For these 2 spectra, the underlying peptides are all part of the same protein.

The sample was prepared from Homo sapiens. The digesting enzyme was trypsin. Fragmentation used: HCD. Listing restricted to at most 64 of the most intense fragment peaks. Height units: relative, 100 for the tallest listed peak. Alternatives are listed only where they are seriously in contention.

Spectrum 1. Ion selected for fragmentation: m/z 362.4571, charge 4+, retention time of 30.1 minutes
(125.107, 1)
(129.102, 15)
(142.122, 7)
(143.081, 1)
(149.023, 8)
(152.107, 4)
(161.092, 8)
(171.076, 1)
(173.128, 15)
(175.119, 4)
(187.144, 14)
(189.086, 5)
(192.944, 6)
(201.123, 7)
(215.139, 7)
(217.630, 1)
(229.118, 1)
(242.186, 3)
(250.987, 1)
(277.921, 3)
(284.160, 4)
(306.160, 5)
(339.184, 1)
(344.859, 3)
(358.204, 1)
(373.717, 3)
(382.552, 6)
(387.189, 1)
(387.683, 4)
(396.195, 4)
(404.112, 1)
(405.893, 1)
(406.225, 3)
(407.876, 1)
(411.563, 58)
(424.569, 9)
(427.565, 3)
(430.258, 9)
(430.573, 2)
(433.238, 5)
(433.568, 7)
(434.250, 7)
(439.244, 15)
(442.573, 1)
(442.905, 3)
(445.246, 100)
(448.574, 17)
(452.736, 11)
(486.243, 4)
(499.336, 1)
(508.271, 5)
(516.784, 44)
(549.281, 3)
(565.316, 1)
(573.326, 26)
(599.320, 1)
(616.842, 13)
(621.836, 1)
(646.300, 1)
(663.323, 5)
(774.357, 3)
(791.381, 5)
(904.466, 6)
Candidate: LTSIKIQNDKMR, 0.99
Ion assignments:
- 161.09: internal-TS-CO
- 171.08: internal-TS-H2O
- 173.13: internal-SI-CO
- 175.12: y1
- 187.14: a2
- 189.09: internal-TS
- 201.12: internal-SI
- 215.14: b2
- 217.63: y3^2+
- 242.19: internal-IK
- 284.16: b3-H2O
- 306.16: y2
- 344.86: y8^3+
- 358.20: parent-NH3^4+
- 382.55: y9^3+
- 387.19: y6-H2O^2+
- 387.68: y6-NH3^2+
- 396.20: y6^2+
- 411.56: y10^3+
- 434.25: y3
- 445.25: y11^3+
- 452.74: y7^2+
- 508.27: y8-NH3^2+
- 516.78: y8^2+
- 549.28: y4
- 573.33: y9^2+
- 616.84: y10^2+
- 646.30: y5-NH3
- 663.32: y5
- 774.36: y6-NH3
- 791.38: y6
- 904.47: y7

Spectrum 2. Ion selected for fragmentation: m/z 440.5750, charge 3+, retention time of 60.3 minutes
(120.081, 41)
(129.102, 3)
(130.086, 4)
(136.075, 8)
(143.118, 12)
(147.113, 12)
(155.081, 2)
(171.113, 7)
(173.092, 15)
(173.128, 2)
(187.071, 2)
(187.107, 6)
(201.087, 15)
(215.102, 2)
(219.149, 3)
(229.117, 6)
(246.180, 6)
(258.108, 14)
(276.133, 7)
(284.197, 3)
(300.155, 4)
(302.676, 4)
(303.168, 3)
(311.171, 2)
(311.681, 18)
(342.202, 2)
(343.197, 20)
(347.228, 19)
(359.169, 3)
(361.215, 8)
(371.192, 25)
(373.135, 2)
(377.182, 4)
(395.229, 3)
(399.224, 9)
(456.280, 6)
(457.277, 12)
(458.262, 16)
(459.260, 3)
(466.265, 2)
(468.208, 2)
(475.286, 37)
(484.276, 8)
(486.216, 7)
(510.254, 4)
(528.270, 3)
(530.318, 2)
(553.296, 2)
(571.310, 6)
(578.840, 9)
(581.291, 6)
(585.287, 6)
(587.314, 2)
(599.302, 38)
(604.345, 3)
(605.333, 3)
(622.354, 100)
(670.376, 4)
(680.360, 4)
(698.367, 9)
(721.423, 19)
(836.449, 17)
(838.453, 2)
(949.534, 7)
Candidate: AEGILDVFQTVK, 0.90
Ion assignments:
- 120.08: F immonium
- 129.10: y1-H2O
- 130.09: y1-NH3
- 143.12: internal-GI-CO
- 147.11: y1
- 171.11: internal-GI
- 173.09: a2
- 187.07: internal-EG
- 187.11: internal-DV-CO
- 201.09: b2
- 215.10: internal-DV
- 229.12: internal-LD
- 246.18: y2
- 258.11: b3
- 276.13: internal-FQ
- 284.20: internal-GIL
- 300.16: internal-EGI
- 302.68: y5-H2O^2+
- 303.17: y5-NH3^2+
- 311.68: y5^2+
- 342.20: internal-ILD
- 343.20: a4
- 347.23: y3
- 359.17: internal-FQT-H2O
- 361.22: y6^2+
- 371.19: b4
- 377.18: internal-FQT
- 399.22: internal-GILD
- 456.28: a5
- 457.28: y4-H2O
- 458.26: y4-NH3
- 466.27: b5-H2O
- 475.29: y4
- 484.28: b5
- 571.31: a6
- 581.29: b6-H2O
- 599.30: b6
- 604.35: y5-H2O
- 605.33: y5-NH3
- 622.35: y5
- 670.38: a7
- 680.36: b7-H2O
- 698.37: b7
- 721.42: y6
- 836.45: y7
- 949.53: y8

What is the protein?
Receptor-type tyrosine-protein phosphatase alpha (PTPRA, P18433).

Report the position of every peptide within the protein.
LTSIKIQNDKMR (540-551), AEGILDVFQTVK (754-765).

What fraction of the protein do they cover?
The peptides include 24 of the 802 residues of the protein (3%).